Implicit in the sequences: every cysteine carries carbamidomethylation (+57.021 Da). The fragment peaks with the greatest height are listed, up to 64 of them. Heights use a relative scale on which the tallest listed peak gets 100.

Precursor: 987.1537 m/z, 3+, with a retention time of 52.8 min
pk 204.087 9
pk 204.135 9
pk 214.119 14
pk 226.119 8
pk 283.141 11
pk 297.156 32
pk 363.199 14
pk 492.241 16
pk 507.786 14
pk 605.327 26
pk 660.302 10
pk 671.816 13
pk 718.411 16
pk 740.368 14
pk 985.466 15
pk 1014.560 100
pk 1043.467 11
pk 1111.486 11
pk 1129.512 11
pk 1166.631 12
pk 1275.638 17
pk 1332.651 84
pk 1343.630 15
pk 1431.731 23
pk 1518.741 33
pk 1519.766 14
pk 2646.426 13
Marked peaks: {"363.199": "y3 +TSR", "492.241": "y4 +E", "605.327": "y5 +I", "718.411": "y6 +L", "1014.560": "y9 +PAQ", "507.786": "y9^2", "1275.638": "y11 +CT", "1332.651": "y12 +G", "1431.731": "y13 +V", "740.368": "b6", "985.466": "b8 +NM", "1129.512": "b10 +GS", "671.816": "b12^2 +VN", "214.119": "internal VN", "297.156": "internal PAQ"}
ID: VFDLHQNMGSVNVSVGCTPAQLIETSR [99%]
Modifications: only the fixed ones
Chemical formula: C125H203N37O42S2
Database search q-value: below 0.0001

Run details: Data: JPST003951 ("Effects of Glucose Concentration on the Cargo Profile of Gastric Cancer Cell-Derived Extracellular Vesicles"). organism=Mus musculus. Experimental condition: strain: GAN-KP gastric cancer cells; material: extracellular vesicles from conditioned medium. Digestion was done with trypsin. Data were collected on Q Exactive.